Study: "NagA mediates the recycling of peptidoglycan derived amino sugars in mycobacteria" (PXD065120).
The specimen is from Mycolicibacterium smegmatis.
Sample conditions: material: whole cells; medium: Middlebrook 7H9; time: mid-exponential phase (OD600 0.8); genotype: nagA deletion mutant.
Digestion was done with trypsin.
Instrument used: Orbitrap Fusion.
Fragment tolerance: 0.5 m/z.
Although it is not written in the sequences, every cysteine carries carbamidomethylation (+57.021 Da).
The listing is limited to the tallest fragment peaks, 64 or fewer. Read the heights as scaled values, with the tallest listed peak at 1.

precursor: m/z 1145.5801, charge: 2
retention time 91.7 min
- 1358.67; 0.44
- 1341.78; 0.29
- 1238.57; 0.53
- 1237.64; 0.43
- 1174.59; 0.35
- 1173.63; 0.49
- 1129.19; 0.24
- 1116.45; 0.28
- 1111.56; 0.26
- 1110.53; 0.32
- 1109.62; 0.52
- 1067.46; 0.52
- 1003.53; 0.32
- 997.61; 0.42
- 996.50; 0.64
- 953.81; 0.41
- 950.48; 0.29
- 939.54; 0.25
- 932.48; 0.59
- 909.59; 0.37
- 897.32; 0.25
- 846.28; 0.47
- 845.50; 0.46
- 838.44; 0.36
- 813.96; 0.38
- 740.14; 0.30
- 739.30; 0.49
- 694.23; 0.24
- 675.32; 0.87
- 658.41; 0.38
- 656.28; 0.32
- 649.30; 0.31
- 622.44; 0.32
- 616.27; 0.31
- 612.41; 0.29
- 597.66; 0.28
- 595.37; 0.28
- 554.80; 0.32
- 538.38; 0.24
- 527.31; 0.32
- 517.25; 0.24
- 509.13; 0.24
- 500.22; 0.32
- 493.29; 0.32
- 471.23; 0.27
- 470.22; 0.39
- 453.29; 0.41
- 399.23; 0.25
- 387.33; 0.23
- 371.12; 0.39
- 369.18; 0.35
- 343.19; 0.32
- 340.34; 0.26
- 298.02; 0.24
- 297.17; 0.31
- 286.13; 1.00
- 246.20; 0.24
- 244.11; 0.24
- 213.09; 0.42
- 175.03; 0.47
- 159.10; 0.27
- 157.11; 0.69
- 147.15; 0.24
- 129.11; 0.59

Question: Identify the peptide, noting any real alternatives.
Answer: {"GVEITTGPLGQGLASAVGM[Oxidation]AM[Oxidation]AAR": "99%"}

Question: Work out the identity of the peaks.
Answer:
286.13 b_3
157.11 b_2
996.50 y_10
129.11 a_2
1067.46 y_11
739.30 y_7
175.03 y_1
845.50 y_18 2+
1237.64 y_13
997.61 y_10 iso1
658.41 b_7
838.44 y_8
500.22 b_5
740.14 y_7 iso1
399.23 b_4
517.25 y_5-H2O
246.20 y_2

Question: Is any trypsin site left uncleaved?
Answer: No missed cleavages.

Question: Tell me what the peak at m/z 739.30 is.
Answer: Identity of m/z 739.30: y_7 - the last 7 residues (GMAMAAR), charge 1+.